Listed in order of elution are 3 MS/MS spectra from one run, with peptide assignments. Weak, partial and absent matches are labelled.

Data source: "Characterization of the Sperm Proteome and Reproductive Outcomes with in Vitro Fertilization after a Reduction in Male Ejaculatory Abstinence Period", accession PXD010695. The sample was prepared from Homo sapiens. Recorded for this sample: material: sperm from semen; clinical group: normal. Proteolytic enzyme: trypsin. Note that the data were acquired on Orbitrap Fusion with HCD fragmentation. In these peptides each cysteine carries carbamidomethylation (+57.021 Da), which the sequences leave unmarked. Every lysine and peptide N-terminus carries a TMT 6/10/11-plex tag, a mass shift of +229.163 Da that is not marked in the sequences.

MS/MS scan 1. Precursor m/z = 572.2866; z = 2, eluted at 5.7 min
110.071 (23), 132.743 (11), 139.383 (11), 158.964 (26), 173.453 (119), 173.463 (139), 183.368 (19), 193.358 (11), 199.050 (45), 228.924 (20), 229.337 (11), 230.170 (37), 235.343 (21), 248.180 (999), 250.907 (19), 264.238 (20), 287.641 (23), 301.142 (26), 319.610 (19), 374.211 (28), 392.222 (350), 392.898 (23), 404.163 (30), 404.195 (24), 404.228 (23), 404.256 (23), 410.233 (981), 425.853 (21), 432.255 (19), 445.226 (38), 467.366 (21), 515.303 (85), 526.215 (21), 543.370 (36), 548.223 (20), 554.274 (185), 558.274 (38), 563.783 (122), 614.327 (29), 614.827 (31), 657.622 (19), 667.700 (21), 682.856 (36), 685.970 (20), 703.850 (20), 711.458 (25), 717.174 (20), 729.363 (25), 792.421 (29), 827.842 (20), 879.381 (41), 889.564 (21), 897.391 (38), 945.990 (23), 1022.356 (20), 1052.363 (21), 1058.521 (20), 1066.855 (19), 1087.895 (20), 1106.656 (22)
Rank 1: unassigned

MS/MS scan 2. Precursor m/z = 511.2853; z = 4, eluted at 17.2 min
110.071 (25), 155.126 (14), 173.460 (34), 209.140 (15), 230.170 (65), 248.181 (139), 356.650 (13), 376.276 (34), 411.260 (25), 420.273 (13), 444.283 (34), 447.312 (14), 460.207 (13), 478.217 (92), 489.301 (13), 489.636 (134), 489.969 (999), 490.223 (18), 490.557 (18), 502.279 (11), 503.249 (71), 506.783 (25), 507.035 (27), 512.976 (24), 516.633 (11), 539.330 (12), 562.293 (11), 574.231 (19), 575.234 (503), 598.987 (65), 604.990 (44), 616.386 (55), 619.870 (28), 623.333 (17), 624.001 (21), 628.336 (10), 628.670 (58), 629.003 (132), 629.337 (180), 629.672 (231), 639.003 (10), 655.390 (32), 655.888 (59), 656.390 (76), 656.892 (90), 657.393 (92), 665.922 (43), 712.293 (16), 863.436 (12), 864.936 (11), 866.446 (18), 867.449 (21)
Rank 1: unassigned

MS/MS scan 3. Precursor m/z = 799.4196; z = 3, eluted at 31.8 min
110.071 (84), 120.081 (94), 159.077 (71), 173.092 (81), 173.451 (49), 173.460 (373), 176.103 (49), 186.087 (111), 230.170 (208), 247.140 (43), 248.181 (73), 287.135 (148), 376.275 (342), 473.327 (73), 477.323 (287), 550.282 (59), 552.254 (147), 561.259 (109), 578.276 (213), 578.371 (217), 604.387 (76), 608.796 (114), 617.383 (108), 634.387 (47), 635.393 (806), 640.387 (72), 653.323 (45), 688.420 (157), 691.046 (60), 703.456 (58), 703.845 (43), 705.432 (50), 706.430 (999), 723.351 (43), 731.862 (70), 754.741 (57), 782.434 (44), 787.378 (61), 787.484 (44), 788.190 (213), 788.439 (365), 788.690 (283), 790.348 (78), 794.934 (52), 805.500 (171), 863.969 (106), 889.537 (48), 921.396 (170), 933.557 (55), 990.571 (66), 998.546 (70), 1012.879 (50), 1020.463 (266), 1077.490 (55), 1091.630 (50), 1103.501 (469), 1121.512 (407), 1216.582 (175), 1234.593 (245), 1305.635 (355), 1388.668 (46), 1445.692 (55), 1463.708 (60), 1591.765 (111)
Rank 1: unknown